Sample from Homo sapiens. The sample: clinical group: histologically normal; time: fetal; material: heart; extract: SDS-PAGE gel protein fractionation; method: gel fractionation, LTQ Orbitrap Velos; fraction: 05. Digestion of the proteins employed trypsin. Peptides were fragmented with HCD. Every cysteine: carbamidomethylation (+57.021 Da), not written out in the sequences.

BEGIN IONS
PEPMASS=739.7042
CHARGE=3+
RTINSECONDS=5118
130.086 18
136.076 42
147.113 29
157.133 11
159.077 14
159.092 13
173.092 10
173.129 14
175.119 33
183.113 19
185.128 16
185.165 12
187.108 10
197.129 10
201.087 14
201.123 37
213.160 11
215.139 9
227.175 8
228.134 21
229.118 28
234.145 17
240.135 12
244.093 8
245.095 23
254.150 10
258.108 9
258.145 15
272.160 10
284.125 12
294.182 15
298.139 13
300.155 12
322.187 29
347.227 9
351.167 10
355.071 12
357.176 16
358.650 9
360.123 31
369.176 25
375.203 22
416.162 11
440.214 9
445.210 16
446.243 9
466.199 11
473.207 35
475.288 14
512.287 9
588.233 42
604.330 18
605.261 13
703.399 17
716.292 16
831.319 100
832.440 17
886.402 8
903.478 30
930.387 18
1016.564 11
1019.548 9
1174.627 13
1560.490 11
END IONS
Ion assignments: y1 +K at 147.113, y2 +S at 234.145, y3 +L at 347.227, y4 +Q at 475.288, y5 +E at 604.330, y6 +V at 703.399, y7 +E at 832.440, y8 +A at 903.478, y9 +L at 1016.564, y11 +SA at 1174.627, b2 +(ac)-AM at 245.095, b3 +D at 360.123, b4 +L at 473.207, b5 +D at 588.233, b6 +Q at 716.292, b7 +D at 831.319, b8 +V at 930.387, y1-NH3 at 130.086, a4 at 445.210, internal AL-CO at 157.133, internal SA at 159.077, internal AE-CO at 173.092, internal LS-CO at 173.129, internal LS-H2O at 183.113, internal AL at 185.128, internal VL-CO at 185.165, internal AE at 201.087, internal LS at 201.123, internal VL at 213.160, internal DL at 229.118, internal DQ at 244.093, internal LSA-H2O at 254.150, internal EQ at 258.108, internal LSA at 272.160, internal AEV at 300.155, internal LDQ at 357.176
Suggested sequence: (ac)-AMDLDQDVLSALAEVEQLSK
Confidence in the match: 99%
Modified residues: acetylation on the N-terminus
Chemical formula: C94H157N23O36S
Calculated monoisotopic mass: 2216.0882 Da
Mass error: +1.1 ppm
Explained intensity: 64%
Protein: Laminin subunit beta-1 (LAMB1, P07942)
Protein positions: 1444-1463
Species: Homo sapiens
Order taken from the database: A1-M2, S10-A11